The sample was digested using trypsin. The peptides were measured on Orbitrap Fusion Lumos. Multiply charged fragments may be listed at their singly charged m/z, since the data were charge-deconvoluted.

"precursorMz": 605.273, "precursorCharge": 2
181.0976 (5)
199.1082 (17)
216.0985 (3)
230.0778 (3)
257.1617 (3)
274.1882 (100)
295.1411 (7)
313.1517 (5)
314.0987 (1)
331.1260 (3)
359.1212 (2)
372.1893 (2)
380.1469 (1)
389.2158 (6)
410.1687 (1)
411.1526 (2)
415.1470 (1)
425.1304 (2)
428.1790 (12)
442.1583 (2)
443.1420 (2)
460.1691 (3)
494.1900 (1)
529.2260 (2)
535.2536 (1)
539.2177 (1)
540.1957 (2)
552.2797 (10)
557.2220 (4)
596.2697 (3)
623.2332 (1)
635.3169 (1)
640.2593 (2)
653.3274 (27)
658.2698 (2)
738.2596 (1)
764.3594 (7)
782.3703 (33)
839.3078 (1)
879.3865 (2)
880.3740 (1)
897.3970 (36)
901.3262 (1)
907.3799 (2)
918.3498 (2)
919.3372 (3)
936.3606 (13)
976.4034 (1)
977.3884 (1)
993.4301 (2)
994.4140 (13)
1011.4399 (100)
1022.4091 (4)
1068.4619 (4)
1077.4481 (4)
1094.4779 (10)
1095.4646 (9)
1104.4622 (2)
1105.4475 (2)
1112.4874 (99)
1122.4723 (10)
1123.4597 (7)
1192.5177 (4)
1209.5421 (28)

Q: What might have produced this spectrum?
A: PTNDETYDVR (prob. 99%)

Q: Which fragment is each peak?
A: {"y8+": 1011.4399, "y2+": 274.1882, "y9+": 1112.4874, "y7+": 897.3970, "y6+": 782.3703, "precursor+": 1209.5421, "y5+": 653.3274, "b2+": 199.1082, "y8-NH3+": 994.4140, "b8+": 936.3606, "b4+": 428.1790, "y4+": 552.2797, "y9-H2O+": 1094.4779, "y9-NH3+": 1095.4646, "b3-H2O+": 295.1411, "y6-H2O+": 764.3594, "y3+": 389.2158, "b2-H2O+": 181.0976, "b3+": 313.1517, "b5+": 557.2220, "int(TND)": 331.1260, "y2-NH3+": 257.1617, "precursor-H2O++": 596.2697, "int(TNDE)": 460.1691, "b8-NH3+": 919.3372, "int(TN)": 216.0985, "int(ND)": 230.0778, "b8-H2O+": 918.3498, "a5+": 529.2260, "y8-H2O+": 993.4301, "b6-H2O+": 640.2593, "b6+": 658.2698, "y7-H2O+": 879.3865, "int(NDE)": 359.1212, "b5-NH3+": 540.1957, "y3-NH3+": 372.1893, "b4-NH3+": 411.1526, "int(TYD)": 380.1469, "y7-NH3+": 880.3740, "b4-H2O+": 410.1687, "y4-NH3+": 535.2536, "y5-H2O+": 635.3169}

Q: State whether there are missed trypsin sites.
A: Zero.

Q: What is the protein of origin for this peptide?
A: Acetyl-CoA carboxylase (ACC1, Q00955), residues 1835 to 1844.